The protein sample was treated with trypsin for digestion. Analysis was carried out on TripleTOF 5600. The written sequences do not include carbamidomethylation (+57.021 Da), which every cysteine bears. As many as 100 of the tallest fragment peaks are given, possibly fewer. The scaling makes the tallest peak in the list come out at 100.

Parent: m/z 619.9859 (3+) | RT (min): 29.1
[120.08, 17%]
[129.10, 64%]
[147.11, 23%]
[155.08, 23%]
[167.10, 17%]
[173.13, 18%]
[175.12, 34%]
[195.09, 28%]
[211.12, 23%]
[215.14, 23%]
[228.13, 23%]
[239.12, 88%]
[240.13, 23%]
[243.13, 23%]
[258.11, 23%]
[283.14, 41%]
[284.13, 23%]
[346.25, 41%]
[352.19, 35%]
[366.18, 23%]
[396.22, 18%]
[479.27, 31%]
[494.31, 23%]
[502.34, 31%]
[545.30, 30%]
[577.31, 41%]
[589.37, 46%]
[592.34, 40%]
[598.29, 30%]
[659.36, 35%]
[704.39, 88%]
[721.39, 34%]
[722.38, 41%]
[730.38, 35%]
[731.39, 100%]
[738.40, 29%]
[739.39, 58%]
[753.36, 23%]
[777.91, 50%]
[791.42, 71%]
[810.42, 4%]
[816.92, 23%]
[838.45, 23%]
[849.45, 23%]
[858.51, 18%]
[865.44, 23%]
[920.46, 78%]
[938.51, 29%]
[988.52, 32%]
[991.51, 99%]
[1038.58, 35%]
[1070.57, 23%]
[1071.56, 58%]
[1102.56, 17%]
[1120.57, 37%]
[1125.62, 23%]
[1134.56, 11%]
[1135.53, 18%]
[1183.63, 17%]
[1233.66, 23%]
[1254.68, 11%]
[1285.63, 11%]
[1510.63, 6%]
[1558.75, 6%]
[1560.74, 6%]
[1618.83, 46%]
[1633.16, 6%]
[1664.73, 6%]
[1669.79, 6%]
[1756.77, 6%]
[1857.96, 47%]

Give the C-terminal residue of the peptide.
Lysine [K].

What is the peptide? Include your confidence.
- AGPGQLTLEAESDSGVKAK, 99%

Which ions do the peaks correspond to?
129.10,y1-H2O
147.11,y1
283.14,b4
346.25,y3
396.22,y8(2+)
502.34,y5
589.37,y6
704.39,y7
721.39,b8-NH3
738.40,b8
791.42,y8
816.92,y16(2+)
849.45,b9-H2O
865.44,y17(2+)
920.46,y9
938.51,b10
991.51,y10
1102.56,y11-H2O
1120.57,y11
1233.66,y12
1857.96,parent

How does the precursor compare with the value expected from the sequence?
Calculation gives m/z 619.9899, hence an error of -6.5 ppm.